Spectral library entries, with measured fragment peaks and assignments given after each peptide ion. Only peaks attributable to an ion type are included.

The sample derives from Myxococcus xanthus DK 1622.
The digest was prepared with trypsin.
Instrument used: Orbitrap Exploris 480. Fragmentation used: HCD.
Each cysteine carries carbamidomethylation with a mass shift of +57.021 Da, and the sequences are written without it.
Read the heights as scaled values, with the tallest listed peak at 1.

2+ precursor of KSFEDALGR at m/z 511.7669
#1 mz:345.2268, abundance:0.03, label:y3
#2 mz:346.1802, abundance:0.01, label:b3-NH3
#3 mz:363.2022, abundance:0.03, label:b3
#4 mz:416.2614, abundance:0.21, label:y4
#5 mz:475.2187, abundance:0.02, label:b4-NH3
#6 mz:492.2492, abundance:0.02, label:b4
#7 mz:502.7614, abundance:0.16, label:precursor-H2O++
#8 mz:503.2557, abundance:0.31, label:precursor-NH3++
#9 mz:531.2896, abundance:0.23, label:y5
#10 mz:607.2751, abundance:0.04, label:b5
#11 mz:642.3209, abundance:0.02, label:y6-H2O
#12 mz:660.3307, abundance:0.21, label:y6
#13 mz:807.3991, abundance:0.49, label:y7
#14 mz:876.4222, abundance:0.09, label:y8-H2O
#15 mz:894.4314, abundance:1.00, label:y8
Est. probability: 99%

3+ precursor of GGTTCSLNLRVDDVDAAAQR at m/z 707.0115
#1 mz:262.0858, abundance:0.06, label:int TC
#2 mz:271.1401, abundance:0.08, label:int AAQ
#3 mz:299.1352, abundance:0.25, label:b4-H2O
#4 mz:374.2145, abundance:0.04, label:y3
#5 mz:445.2544, abundance:0.08, label:y4
#6 mz:459.1664, abundance:0.05, label:b5-H2O
#7 mz:516.2891, abundance:0.21, label:y5
#8 mz:608.3087, abundance:0.12, label:y11++
#9 mz:631.3199, abundance:0.20, label:y6
#10 mz:635.3165, abundance:0.04, label:y17+++
#11 mz:635.6509, abundance:0.07, label:y17+++ M+1
#12 mz:664.8484, abundance:0.12, label:y12++
#13 mz:701.0110, abundance:0.15, label:precursor-H2O+++
#14 mz:701.3438, abundance:0.27, label:precursor-NH3+++
#15 mz:713.3615, abundance:0.05, label:y7-NH3
#16 mz:721.8708, abundance:0.32, label:y13++
#17 mz:730.3856, abundance:0.13, label:y7
#18 mz:778.4145, abundance:0.28, label:y14++
#19 mz:821.9290, abundance:0.90, label:y15++
#20 mz:845.4158, abundance:0.10, label:y8
#21 mz:893.4423, abundance:0.07, label:y16-NH3++
#22 mz:901.9460, abundance:1.00, label:y16++
#23 mz:943.4693, abundance:0.04, label:y17-H2O++
#24 mz:952.4701, abundance:0.37, label:y17++
#25 mz:960.4343, abundance:0.06, label:y9
#26 mz:1059.5162, abundance:0.06, label:y10
Est. probability: 99%